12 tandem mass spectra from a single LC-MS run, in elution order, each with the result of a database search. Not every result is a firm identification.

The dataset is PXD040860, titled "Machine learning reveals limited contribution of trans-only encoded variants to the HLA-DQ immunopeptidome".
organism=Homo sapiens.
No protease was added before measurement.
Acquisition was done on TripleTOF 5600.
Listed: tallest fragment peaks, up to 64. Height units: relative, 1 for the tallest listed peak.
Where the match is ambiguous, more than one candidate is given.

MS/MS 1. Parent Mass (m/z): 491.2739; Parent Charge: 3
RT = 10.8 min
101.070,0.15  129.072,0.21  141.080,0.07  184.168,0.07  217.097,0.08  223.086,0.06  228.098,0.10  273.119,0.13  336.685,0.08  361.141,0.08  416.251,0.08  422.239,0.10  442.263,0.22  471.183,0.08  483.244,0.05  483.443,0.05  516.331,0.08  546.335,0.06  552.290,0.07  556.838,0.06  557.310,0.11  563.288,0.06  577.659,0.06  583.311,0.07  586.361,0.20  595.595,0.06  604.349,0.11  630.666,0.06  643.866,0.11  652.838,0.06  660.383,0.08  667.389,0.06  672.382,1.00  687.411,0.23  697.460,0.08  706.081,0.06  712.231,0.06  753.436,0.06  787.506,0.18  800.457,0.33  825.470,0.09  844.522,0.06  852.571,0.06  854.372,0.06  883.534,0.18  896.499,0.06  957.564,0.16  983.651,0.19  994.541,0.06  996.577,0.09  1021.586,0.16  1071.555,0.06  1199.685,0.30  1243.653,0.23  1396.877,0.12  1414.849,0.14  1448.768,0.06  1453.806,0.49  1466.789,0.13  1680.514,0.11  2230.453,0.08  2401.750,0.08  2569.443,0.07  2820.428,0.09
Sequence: no confident match

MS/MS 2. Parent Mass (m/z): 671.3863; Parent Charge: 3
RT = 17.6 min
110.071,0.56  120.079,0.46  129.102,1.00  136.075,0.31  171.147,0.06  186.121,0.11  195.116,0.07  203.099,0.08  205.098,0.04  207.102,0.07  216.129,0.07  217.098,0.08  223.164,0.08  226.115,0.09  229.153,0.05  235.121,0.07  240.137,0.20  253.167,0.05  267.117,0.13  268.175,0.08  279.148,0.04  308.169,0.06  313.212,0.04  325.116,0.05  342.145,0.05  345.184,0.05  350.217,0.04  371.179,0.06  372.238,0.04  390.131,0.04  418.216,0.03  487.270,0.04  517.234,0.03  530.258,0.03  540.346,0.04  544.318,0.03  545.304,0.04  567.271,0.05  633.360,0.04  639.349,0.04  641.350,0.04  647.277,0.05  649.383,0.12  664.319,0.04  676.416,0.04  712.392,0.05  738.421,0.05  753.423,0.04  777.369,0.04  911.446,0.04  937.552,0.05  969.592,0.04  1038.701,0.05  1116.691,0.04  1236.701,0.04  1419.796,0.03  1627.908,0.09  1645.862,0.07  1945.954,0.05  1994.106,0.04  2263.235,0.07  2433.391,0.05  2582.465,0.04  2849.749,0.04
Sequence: KSKSPSPPRLTEDRKKAS
ID confidence: 0.60
Peak identities:
216.129 b2
308.169 b6(2+)
712.392 b7

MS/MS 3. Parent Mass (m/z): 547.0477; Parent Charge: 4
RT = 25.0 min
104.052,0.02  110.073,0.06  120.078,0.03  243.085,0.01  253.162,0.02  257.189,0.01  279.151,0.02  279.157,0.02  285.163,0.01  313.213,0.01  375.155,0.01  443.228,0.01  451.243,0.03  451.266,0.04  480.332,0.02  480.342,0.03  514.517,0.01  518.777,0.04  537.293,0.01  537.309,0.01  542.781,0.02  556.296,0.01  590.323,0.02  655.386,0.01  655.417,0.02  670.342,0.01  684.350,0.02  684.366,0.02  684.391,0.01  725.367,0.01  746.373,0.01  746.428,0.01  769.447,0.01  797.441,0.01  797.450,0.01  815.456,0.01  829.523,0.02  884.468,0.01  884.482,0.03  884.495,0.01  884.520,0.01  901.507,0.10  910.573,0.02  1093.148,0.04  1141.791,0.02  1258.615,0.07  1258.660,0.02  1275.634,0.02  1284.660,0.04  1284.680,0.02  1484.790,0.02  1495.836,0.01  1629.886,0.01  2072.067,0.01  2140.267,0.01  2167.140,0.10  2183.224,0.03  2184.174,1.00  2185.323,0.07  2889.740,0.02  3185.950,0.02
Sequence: IRRVFNDCRDIIQRMHL
ID confidence: 0.90
Calculated monoisotopic mass: 2184.1521 Da
Peak identities:
556.296 y4
684.366 y5
797.441 y6
1284.660 y10
2072.067 y16
518.777 y16(4+)
901.507 b7
451.243 b7(2+)
1275.634 b10
1629.886 b13
815.456 b13(2+)
253.162 b2-NH3
655.417 b5-NH3
769.447 b6-NH3
884.468 b7-NH3
1258.615 b10-NH3
1484.790 b12-NH3
884.482 b14-H2O(2+)
542.781 parent-NH3(4+)
104.052 Imm-M
110.073 Imm-H
120.078 Imm-F

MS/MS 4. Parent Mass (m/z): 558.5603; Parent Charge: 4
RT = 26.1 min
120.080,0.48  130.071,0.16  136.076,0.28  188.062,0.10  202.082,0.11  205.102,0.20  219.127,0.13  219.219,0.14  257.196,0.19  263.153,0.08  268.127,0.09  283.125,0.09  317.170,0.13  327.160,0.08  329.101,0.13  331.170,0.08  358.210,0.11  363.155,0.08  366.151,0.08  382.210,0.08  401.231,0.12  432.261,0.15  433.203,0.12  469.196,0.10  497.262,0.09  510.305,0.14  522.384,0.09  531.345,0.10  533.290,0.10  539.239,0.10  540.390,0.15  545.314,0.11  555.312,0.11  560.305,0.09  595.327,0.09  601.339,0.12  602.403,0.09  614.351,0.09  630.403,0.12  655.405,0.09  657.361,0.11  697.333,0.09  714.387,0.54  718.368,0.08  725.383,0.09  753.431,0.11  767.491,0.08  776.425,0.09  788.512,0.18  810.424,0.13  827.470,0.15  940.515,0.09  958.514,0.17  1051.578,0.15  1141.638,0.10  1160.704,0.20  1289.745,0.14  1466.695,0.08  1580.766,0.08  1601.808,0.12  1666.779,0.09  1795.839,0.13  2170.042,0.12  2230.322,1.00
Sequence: FRKVVWGTADIMIGFARGAH-(amid)
ID confidence: 0.90
Calculated monoisotopic mass: 2230.1946 Da
Peak identities:
657.361 y6
714.387 y7
827.470 y8
958.514 y9
1601.808 y15
531.345 b4
630.403 b5
120.080 Imm-F

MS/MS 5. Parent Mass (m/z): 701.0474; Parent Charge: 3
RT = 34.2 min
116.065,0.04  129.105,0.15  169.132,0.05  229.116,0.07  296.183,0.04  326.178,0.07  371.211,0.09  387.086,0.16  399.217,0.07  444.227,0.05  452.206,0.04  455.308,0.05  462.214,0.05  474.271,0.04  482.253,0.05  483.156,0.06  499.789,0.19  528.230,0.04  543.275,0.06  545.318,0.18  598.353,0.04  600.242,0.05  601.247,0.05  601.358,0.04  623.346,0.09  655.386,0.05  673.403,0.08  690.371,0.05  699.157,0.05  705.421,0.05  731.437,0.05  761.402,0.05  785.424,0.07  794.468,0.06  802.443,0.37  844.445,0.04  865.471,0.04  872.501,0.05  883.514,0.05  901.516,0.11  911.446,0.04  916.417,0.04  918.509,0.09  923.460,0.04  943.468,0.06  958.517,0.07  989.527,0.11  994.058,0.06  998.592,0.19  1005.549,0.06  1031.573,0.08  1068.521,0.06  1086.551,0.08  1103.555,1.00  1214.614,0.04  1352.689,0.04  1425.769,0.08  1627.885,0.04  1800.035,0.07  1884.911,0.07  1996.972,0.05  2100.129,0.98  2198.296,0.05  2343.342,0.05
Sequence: NADLFRGTLDPVEKALRDA
ID confidence: 0.99
Calculated monoisotopic mass: 2100.0964 Da
Peak identities:
474.271 y4
545.318 y5
673.403 y6
802.443 y7
901.516 y8
998.592 y9
499.789 y9(2+)
844.445 y15(2+)
958.517 y17(2+)
994.058 y18(2+)
1103.555 b10
1627.885 b15
655.386 y6-H2O
785.424 y7-NH3
883.514 y8-H2O
543.275 b5-H2O
1086.551 b10-NH3
229.116 internal DL
326.178 internal LDP

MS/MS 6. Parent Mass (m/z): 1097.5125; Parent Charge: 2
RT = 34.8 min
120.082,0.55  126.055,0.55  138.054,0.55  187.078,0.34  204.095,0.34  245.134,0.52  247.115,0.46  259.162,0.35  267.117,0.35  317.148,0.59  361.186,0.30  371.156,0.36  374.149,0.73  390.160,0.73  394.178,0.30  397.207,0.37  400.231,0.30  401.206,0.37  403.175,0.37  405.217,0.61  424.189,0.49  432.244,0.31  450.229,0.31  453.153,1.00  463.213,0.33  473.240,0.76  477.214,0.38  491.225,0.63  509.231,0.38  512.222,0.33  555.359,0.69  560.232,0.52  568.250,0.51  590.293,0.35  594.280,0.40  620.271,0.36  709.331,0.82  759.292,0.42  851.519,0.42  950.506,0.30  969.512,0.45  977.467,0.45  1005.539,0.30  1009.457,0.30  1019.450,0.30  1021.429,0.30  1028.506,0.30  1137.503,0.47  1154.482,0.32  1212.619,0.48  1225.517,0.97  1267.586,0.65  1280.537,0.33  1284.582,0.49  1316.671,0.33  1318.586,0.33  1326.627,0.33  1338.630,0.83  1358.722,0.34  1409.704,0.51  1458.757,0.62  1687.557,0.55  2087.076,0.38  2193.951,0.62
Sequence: FPEYTFAIADEEDYAGEVK
ID confidence: 0.90
Calculated monoisotopic mass: 2192.9790 Da
Peak identities:
432.244 y4
1154.482 y10
1225.517 y11
1338.630 y12
245.134 b2
1284.582 b11
1021.429 y9-H2O
620.271 b5-H2O
1137.503 b10-H2O
120.082 Imm-F

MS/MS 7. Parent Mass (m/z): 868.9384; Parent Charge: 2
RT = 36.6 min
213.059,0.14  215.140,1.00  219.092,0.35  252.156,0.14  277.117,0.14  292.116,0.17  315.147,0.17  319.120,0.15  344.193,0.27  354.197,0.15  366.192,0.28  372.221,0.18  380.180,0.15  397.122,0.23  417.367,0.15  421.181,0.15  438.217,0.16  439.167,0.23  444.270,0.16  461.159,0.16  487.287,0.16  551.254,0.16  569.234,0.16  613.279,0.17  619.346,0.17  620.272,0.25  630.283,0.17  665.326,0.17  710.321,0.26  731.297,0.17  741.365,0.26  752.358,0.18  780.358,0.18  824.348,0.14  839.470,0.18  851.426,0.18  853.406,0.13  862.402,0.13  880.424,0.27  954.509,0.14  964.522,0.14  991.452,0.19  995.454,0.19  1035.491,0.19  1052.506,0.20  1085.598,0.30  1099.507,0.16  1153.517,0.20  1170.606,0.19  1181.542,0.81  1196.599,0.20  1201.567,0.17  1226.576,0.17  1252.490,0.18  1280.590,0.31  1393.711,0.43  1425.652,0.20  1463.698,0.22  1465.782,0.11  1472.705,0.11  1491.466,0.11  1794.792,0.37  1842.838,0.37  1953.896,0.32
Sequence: TDVNAEIHDWVIEPV
ID confidence: 0.85
Calculated monoisotopic mass: 1735.8417 Da
Peak identities:
215.140 y2
344.193 y3
630.283 b6
880.424 b8
995.454 b9
1181.542 b10
1280.590 b11
1393.711 b12
839.470 y7-H2O
752.358 y13-NH3(2+)
613.279 b6-NH3
862.402 b8-H2O

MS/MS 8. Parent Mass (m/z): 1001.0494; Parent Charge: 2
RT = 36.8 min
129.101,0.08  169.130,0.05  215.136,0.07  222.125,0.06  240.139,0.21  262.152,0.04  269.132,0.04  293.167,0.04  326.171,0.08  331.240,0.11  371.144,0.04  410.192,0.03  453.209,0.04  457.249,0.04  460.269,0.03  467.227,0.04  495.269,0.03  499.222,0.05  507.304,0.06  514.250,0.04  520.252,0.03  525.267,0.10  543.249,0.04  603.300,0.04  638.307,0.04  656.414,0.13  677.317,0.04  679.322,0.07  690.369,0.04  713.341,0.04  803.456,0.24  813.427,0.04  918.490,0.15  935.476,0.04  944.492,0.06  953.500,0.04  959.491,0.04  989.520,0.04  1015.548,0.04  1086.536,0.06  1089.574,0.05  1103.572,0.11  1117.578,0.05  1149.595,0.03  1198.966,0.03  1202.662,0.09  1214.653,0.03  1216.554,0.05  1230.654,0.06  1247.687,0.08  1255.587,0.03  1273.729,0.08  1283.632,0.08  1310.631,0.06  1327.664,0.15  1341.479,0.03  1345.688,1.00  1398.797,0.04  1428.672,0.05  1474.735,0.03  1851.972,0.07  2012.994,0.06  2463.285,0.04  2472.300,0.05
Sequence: ELNADLFRGTLDPVEKAL
ID confidence: 0.90
Calculated monoisotopic mass: 2000.0579 Da
Peak identities:
331.240 y3
460.269 y4
656.414 y6
543.249 b5
959.491 b8
1117.578 b10
1230.654 b11
1345.688 b12
935.476 b17(2+)
410.192 b4-H2O
638.307 b6-H2O
1327.664 b12-H2O
713.341 b13-NH3(2+)
1851.972 b17-H2O
215.136 a2
1089.574 a10
1202.662 a11
326.171 internal LDP

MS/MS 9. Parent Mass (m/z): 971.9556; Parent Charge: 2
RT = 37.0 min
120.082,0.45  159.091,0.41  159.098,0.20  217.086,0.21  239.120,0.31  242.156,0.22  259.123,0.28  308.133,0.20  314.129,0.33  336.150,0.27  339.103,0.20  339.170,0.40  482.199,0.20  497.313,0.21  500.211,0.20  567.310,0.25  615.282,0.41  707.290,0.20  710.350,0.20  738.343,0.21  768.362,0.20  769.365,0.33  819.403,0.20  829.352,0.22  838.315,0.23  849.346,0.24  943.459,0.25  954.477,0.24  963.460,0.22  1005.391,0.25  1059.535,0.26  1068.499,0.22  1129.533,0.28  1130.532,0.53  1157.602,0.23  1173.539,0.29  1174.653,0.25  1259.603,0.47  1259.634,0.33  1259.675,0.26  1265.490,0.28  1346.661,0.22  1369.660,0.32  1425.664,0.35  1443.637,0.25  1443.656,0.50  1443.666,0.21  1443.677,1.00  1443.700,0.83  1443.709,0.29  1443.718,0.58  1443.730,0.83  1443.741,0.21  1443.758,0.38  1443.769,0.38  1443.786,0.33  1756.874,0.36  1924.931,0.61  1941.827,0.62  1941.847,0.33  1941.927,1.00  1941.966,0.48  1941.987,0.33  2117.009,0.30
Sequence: WPSEPSEAVRDWENQL
ID confidence: 0.90
Calculated monoisotopic mass: 1941.8857 Da
Peak identities:
1059.535 y8
1130.532 y9
1259.603 y10
1346.661 y11
1443.677 y12
1756.874 y15
500.211 b4
943.459 y7-NH3
1425.664 y12-H2O
482.199 b4-H2O
963.460 parent-NH3(2+)
159.091 Imm-W

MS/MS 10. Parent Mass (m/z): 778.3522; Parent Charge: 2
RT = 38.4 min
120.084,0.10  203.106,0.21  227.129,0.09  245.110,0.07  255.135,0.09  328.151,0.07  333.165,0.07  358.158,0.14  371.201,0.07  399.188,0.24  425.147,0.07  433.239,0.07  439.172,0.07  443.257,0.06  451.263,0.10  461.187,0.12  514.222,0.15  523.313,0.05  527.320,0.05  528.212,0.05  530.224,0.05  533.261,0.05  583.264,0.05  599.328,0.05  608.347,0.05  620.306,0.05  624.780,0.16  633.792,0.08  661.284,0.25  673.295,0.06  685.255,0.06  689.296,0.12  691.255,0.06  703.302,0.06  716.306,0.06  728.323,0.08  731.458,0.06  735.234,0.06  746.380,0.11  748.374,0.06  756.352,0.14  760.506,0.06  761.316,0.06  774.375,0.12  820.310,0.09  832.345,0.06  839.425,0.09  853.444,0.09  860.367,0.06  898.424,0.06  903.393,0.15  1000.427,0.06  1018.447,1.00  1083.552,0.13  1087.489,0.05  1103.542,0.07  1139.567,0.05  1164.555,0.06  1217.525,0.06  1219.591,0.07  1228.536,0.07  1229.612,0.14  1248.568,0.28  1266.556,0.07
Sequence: FPTEADLEDFTEAA
ID confidence: 0.85
Calculated monoisotopic mass: 1554.6726 Da
Peak identities:
661.284 b6
774.375 b7
903.393 b8
1018.447 b9
1266.556 b11
756.352 b7-H2O
1000.427 b9-H2O
1248.568 b11-H2O
120.084 a1
746.380 a7
328.151 internal PTE
358.158 internal DLE
399.188 internal PTEA
514.222 internal PTEAD

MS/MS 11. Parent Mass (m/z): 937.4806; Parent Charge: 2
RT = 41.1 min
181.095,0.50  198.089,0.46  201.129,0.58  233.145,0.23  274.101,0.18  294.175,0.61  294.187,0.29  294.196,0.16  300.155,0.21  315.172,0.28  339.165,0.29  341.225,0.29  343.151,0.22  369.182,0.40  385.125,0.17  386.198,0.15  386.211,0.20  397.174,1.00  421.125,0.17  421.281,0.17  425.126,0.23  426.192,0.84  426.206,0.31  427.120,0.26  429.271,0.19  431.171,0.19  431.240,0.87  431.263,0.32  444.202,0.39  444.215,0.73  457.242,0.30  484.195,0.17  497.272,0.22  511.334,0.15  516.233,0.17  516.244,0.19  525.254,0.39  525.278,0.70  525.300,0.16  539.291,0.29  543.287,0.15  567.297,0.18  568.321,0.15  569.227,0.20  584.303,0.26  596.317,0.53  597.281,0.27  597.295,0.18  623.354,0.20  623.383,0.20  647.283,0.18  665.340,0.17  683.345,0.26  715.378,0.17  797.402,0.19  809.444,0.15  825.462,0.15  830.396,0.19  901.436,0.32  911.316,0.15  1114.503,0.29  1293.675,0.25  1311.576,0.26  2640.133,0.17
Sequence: SGAVDATIDQLLQMNLEG-(amid)
ID confidence: 0.60
Other possibilities: FLGLESLEYLQADYNV, probability 0.05
Peak identities, assuming the first:
431.240 y4
315.172 b4
715.378 b8
830.396 b9
198.089 b3-H2O

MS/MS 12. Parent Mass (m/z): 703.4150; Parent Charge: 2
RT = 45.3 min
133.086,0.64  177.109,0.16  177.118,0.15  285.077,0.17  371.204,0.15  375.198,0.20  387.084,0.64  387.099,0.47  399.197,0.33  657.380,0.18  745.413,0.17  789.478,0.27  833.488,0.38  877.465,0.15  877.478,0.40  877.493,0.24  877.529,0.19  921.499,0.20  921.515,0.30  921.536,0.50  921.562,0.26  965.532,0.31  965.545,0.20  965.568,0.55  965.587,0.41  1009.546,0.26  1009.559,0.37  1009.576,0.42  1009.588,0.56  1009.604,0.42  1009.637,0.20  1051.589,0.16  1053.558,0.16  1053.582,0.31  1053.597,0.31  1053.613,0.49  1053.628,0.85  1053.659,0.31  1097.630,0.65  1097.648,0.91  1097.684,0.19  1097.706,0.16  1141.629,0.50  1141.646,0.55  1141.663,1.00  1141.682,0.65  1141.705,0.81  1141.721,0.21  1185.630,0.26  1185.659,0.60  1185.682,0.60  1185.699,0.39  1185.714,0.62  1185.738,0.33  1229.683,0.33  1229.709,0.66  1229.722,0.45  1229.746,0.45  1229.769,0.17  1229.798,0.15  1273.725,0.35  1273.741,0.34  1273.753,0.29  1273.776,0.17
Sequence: not identified